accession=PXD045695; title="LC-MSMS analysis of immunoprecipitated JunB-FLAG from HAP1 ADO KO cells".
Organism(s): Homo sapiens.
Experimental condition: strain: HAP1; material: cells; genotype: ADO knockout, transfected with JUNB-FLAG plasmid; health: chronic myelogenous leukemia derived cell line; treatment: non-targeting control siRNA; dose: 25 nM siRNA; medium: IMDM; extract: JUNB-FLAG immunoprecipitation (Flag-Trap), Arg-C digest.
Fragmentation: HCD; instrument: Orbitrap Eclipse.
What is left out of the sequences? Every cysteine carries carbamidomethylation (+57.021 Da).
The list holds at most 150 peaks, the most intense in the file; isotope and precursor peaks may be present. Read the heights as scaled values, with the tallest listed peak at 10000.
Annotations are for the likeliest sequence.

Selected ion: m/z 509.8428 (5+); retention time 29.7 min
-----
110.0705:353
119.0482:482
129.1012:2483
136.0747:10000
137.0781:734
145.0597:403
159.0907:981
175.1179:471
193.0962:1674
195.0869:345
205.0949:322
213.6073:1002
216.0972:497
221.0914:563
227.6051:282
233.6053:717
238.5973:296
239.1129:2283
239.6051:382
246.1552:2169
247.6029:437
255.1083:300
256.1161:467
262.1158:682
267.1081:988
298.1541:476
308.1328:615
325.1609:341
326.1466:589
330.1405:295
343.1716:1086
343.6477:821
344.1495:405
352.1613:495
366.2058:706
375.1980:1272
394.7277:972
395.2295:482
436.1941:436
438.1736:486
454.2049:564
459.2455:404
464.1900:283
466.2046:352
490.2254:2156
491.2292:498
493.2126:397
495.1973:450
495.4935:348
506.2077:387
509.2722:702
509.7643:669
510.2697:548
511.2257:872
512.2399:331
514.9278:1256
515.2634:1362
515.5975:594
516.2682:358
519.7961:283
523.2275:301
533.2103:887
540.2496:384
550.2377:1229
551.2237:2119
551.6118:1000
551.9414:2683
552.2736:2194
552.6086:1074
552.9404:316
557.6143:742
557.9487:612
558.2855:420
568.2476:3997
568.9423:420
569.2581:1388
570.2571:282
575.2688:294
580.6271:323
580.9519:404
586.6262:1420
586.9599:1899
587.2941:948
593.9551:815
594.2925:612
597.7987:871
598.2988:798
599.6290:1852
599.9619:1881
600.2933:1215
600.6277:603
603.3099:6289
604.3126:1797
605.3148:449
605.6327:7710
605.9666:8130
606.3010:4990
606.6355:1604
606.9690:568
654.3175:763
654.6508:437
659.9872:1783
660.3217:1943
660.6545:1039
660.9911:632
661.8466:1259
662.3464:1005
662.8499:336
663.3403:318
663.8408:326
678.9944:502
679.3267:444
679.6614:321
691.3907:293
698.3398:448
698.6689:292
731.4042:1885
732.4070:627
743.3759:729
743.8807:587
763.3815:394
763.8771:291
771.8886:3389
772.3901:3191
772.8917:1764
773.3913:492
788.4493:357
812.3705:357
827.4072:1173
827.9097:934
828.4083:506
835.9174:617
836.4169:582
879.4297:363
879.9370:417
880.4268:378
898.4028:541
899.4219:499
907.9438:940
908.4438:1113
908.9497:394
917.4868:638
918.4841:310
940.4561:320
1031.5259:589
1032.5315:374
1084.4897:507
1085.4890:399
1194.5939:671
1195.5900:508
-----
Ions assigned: 175.1179 [y(1)+]; 246.1552 [y(2)+]; 375.1980 [y(3)+]; 490.2254 [y(4)+]; 603.3099 [y(5)+]; 731.4042 [y(6)+]; 366.2058 [y(6)++]; 917.4868 [y(7)+]; 459.2455 [y(7)++]; 1031.5259 [y(8)+]; 1194.5939 [y(9)+]; 597.7987 [y(9)++]; 661.8466 [y(10)++]; 743.3759 [y(11)++]; 771.8886 [y(12)++]; 514.9278 [y(12)+++]; 835.9174 [y(13)++]; 557.6143 [y(13)+++]; 879.4297 [y(14)++]; 586.6262 [y(14)+++]; 907.9438 [y(15)++]; 605.6327 [y(15)+++]; 659.9872 [y(16)+++]; 678.9944 [y(17)+++]; 239.1129 [b(2)+]; 326.1466 [b(3)+]; 454.2049 [b(4)+]; 227.6051 [b(4)++]; 256.1161 [b(5)++]; 568.2476 [b(6)+]; 763.3815 [y(12)-NH3++]; 827.4072 [y(13)-NH3++]; 308.1328 [b(3)-H2O+]; 436.1941 [b(4)-H2O+]; 493.2126 [b(5)-H2O+]; 247.6029 [b(5)-NH3++]; 550.2377 [b(6)-H2O+]; 551.2237 [b(6)-NH3+]; 298.1541 [a(3)+]; 540.2496 [a(6)+]; 145.0597 [GS internal]; 193.0962 [GY-CO internal]; 216.0972 [SQ internal]; 221.0914 [GY internal]; 330.1405 [SQGG internal]; 464.1900 [YNW internal]; 110.0705 [immonium H]; 136.0747 [immonium Y]; 159.0907 [immonium W]; 137.0781 [immonium Y isotope]; 491.2292 [y(4)+ isotope]; 515.2634 [y(12)+++ isotope]; 515.5975 [y(12)+++ 2nd isotope]; 557.9487 [y(13)+++ isotope]; 558.2855 [y(13)+++ 2nd isotope]; 586.9599 [y(14)+++ isotope]; 587.2941 [y(14)+++ 2nd isotope]; 598.2988 [y(9)++ isotope]; 604.3126 [y(5)+ isotope]; 605.3148 [y(5)+ 2nd isotope]; 605.9666 [y(15)+++ isotope]; 606.3010 [y(15)+++ 2nd isotope]; 606.6355 [y(15)+++ 3rd isotope]; 660.3217 [y(16)+++ isotope]; 660.6545 [y(16)+++ 2nd isotope]; 660.9911 [y(16)+++ 3rd isotope]; 662.3464 [y(10)++ isotope]; 662.8499 [y(10)++ 2nd isotope]; 679.3267 [y(17)+++ isotope]; 679.6614 [y(17)+++ 2nd isotope]; 732.4070 [y(6)+ isotope]; 743.8807 [y(11)++ isotope]; 763.8771 [y(12)-NH3++ isotope]; 772.3901 [y(12)++ isotope]; 772.8917 [y(12)++ 2nd isotope]; 773.3913 [y(12)++ 3rd isotope]; 827.9097 [y(13)-NH3++ isotope]; 828.4083 [y(13)-NH3++ 2nd isotope]; 836.4169 [y(13)++ isotope]; 879.9370 [y(14)++ isotope]; 908.4438 [y(15)++ isotope]; 908.9497 [y(15)++ 2nd isotope]; 918.4841 [y(7)+ isotope]; 1032.5315 [y(8)+ isotope]; 1195.5900 [y(9)+ isotope]
Best candidate: THSQGGYGSQGYKYNWKLDEAR (99%)
PTMs: none
Calculated monoisotopic mass: 2544.1782 Da
Bond coverage: 20 of 21
Measured neutral mass: 2544.178 Da
Order not shown by the fragments: T1-H2